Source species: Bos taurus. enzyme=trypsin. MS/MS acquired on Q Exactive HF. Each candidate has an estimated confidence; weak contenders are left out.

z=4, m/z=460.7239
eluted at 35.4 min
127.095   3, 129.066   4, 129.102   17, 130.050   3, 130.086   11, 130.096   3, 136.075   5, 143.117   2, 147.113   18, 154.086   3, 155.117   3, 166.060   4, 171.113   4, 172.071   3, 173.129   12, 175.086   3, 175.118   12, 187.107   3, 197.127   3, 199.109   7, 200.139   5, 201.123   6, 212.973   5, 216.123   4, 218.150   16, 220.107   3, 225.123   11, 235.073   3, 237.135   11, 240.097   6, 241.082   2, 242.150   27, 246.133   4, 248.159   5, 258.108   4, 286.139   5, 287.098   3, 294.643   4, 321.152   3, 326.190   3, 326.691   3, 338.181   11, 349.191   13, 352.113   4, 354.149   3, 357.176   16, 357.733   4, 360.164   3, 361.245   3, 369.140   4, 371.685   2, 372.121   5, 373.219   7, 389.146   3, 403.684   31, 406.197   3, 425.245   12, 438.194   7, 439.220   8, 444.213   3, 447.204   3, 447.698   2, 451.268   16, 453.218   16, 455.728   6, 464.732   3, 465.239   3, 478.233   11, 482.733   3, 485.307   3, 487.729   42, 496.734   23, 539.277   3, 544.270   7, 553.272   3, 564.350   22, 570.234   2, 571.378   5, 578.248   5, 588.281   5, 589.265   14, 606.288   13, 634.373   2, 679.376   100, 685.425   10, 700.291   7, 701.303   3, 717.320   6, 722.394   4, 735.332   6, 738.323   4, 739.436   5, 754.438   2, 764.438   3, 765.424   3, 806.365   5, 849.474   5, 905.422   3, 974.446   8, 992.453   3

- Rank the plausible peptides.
  1) VHM(ox)GHLDVSLEQEMAK, 0.99

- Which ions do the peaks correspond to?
    147.11 y1
  218.15 y2
  349.19 y3
  478.23 y4
  606.29 y5
  735.33 y6
  237.14 b2
  578.25 b5
  806.37 b7
  403.68 b7^2
  905.42 b8
  453.22 b8^2
  992.45 b9
  496.73 b9^2
  553.27 b10^2
  129.10 y1-H2O
  130.09 y1-NH3
  200.14 y2-H2O
  201.12 y2-NH3
  588.28 y5-H2O
  589.27 y5-NH3
  294.64 y5-H2O^2
  717.32 y6-H2O
  444.21 b8-H2O^2
  974.45 b9-H2O
  487.73 b9-H2O^2
  544.27 b10-H2O^2
  389.15 int. QEM

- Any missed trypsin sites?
  No missed cleavages.

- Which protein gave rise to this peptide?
  Acetyl-coenzyme A synthetase (ACSS1, A4FUC5), residues 244 to 259; it is shared, with other genes numbering 1.

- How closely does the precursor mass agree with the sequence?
  Theoretical m/z = 460.7237, thus error = +0.5 ppm.